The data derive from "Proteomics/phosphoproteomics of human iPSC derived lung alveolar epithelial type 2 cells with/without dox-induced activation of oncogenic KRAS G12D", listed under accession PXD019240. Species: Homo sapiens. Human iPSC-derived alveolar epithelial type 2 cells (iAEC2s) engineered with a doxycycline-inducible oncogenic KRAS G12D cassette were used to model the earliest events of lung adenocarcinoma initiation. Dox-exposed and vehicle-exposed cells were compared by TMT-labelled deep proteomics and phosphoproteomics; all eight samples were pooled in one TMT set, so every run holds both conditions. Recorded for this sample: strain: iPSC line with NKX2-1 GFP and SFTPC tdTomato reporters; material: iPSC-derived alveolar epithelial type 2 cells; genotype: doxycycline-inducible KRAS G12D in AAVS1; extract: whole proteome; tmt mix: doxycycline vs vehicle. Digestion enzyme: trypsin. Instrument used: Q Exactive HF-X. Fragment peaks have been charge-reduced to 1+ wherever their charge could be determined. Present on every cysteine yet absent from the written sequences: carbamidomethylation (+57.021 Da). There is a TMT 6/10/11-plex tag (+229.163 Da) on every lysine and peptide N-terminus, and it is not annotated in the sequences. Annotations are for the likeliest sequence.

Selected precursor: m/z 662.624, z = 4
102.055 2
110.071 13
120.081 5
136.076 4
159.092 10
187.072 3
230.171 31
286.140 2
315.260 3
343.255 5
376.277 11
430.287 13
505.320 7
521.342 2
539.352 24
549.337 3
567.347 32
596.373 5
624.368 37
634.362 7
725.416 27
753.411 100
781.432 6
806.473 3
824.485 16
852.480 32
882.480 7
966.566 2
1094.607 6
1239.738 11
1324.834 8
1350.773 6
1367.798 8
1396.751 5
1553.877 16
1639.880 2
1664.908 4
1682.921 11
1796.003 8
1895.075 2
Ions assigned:
y1 +K: 376.277
y2 +E: 505.320
y3 +E: 634.362
y4 +F: 781.432
y5 +T: 882.480
y6 +K: 1239.738
y7 +Q: 1367.798
y8 +W: 1553.877
y9 +E: 1682.921
y10 +L: 1796.003
y11 +V: 1895.075
b1 +I: 343.255
b2 +S: 430.287
b3 +H: 567.347
b4 +G: 624.368
b5 +E: 753.411
b6 +V: 852.480
b8 +LE: 1094.607
y7-NH3: 1350.773
y9-H2O: 1664.908
b3-H2O: 549.337
a1: 315.260
a3: 539.352
a4: 596.373
a5: 725.416
a6: 824.485
int. GE: 187.072
int. GEV: 286.140
imm E: 102.055
imm H: 110.071
imm F: 120.081
imm W: 159.092
intact tag: 230.171
Best candidate: ISHGEVLEWQKTFEEK (confidence 0.99)
Mods: only the fixed ones
Molecular formula: C113[13C]12H194N25[15N]3O34
Intensity explained: 95%
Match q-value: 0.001
Protein: Serrate RNA effector molecule homolog (SRRT, Q9BXP5)
Position in protein: 654-669
Taxon: Homo sapiens